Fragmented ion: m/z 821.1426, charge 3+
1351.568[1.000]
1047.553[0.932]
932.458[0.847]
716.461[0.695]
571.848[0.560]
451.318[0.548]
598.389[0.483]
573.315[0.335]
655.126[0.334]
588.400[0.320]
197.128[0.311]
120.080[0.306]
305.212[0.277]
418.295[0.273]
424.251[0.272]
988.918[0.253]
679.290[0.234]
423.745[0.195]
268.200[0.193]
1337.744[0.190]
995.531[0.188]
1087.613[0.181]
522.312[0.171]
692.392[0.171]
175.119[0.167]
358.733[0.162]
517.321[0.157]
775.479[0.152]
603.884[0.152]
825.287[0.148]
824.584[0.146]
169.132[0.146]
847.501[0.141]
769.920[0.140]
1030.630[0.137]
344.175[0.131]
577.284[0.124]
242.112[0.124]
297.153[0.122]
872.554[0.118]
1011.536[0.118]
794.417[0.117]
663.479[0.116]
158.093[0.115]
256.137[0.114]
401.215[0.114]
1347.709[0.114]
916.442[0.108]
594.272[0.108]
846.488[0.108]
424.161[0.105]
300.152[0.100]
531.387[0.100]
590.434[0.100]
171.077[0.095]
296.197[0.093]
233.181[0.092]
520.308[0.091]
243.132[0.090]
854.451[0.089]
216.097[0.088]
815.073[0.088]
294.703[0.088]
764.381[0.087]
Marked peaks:
451.32  y1
598.39  y2
418.30  b1
588.40  b3
716.46  b4
847.50  b5
120.08  imm(F)
305.21  tag ion
Potential peptides:
1) (+304.21)-LGLQMPVVVQSMYIFK(+304.21)	90%
PTMs: a TMTpro tag on the N-terminus and a TMTpro tag on K16; Error: -3.0 ppm; Bond coverage: 6 of 15; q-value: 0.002; Source protein: Phytanoyl-CoA dioxygenase domain-containing protein 1 (PHYHD1, Q5SRE7); Taxon: Homo sapiens; Precursor neutral mass: 2460.406 Da; Cleavage: one end was not made by the enzyme

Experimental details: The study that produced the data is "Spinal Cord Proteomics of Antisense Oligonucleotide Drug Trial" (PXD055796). Sample origin: Homo sapiens. The sample: run type: fraction series; material: spinal cord tissue; extract: high-pH reversed-phase peptide fraction; fraction: 62. The proteins were cleaved with trypsin. MS instrument: Orbitrap Astral | fragmentation: HCD.